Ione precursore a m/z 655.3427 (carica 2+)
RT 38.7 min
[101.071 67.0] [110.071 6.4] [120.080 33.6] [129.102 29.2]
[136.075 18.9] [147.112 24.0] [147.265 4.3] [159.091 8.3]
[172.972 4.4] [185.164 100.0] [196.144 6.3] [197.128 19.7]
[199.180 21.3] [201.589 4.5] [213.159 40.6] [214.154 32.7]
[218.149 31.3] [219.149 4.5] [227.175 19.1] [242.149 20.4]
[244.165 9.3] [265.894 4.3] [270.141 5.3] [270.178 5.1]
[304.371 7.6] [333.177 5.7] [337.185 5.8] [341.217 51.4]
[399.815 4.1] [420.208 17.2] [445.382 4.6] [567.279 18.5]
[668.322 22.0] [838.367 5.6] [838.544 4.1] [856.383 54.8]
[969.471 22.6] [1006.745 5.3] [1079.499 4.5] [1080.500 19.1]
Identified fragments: imm. Q at 101.071 | imm. F at 120.080 | y1-H2O at 129.102 | y1 at 147.112 | a2 at 185.164 | b2 at 213.159 | IQ-CO internal at 214.154 | y2 at 218.149 | IQ internal at 242.149 | y3 at 333.177 | b3 at 341.217 | y4 at 420.208 | y5 at 567.279 | y6 at 668.322 | y8-H2O at 838.367 | y8 at 856.383 | y9 at 969.471 | y10-NH3 at 1080.500
Peptide call: VIQIGMTFSDAK
Confidence: near certain, 99%
Modifications: none | Calculated mass: 1308.6748 Da | Mass error: -3.0 ppm | Explained intensity: 77% | Bonds covered: 9 of 11 | From protein: Uncharacterized protein (PCOR1329_LOCUS81856, A0ABN9Y6B2) | Protein positions: 32-43

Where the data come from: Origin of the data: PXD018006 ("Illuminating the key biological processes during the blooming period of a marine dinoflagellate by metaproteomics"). This one is from Prorocentrum donghaiense. Recorded for this sample: material: cells (field phytoplankton); setting: coastal sea, dinoflagellate bloom area; extract: tryptic peptides, high-pH reversed-phase fraction. The protein sample was treated with trypsin for digestion. Spectra were recorded on Q Exactive HF using HCD fragmentation.